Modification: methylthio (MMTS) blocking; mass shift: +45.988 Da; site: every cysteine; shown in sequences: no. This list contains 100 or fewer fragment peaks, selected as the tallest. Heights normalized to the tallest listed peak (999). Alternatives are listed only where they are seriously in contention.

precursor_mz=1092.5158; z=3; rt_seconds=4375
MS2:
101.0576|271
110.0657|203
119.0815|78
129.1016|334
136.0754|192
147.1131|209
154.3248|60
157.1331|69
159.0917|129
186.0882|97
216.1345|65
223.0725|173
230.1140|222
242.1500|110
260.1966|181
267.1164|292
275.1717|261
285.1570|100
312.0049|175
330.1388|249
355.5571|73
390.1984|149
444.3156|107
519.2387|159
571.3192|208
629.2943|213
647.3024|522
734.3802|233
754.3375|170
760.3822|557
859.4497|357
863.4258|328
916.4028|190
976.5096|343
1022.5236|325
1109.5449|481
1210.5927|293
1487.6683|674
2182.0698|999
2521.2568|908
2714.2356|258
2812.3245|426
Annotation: y1 +K at 147.1131; y2 +Q at 275.1717; y3 +D at 390.1984; y4 +E at 519.2387; y5 +Q at 647.3024; y6 +I at 760.3822; y7 +V at 859.4497; y8 +Y at 1022.5236; y9 +S at 1109.5449; y10 +T at 1210.5927; y12 +CQ at 1487.6683; b5 at 571.3192; b6 +Y at 734.3802; b7 +E at 863.4258; b8 +L at 976.5096; y1-H2O at 129.1016; y5-H2O at 629.2943; internal-QG at 186.0882; internal-TQ at 230.1140; internal-LQ at 242.1500; internal-GVQ at 285.1570; immonium Y at 136.0754
Match: KTQNVYELQEDGVQGVCQTSYVIQEDQK
Match confidence: confident
PTMs: only the fixed ones; Mass error: +4.1 ppm; Share of listed intensity explained: 56%; Protein: Guanylate cyclase (EOD39_8564, A0A662YZ26); Protein positions: 1427-1454

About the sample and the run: The sample derives from Acipenser baerii. The sample was digested using trypsin. Instrument for these spectra: Orbitrap Exploris 480.